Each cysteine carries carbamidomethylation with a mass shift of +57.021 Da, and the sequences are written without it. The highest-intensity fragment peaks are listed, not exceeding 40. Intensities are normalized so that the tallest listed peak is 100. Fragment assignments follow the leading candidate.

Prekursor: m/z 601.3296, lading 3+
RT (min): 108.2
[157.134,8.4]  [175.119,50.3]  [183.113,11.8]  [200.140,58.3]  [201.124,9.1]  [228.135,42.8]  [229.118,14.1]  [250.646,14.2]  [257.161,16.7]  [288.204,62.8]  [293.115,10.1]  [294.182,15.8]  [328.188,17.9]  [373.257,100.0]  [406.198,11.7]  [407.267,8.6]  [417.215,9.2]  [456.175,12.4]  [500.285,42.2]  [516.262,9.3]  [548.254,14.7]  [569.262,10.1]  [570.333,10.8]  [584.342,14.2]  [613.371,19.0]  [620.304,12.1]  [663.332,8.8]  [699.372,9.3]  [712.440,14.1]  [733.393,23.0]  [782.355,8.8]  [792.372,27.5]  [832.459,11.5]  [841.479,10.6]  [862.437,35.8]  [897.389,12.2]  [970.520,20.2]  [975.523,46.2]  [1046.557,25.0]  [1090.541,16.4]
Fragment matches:
m/z 175.119: y1
m/z 250.646: y4^2+
m/z 288.204: y2
m/z 500.285: y4
m/z 613.371: y5
m/z 620.304: b5
m/z 712.440: y6
m/z 733.393: b6
m/z 832.459: b7
m/z 841.479: y7
m/z 970.520: y8
m/z 1090.541: b9
Top hit: KTDFQLVEEVLPDLR (0.99)
Modifications: none; Formula: C81H132N20O26; Monoisotopic mass: 1800.9622 Da; Share of listed intensity explained: 34%; Backbone bonds with an ion: 9 of 14; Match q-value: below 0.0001

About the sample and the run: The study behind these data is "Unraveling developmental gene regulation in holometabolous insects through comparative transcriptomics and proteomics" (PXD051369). Sample from Bombyx mori. Conditions of this sample: material: whole animal; time: pupa, day 3 post-pupation; stage: pupa. Digest: trypsin. Tandem mass spectra were obtained on Orbitrap Exploris 480 by means of HCD fragmentation.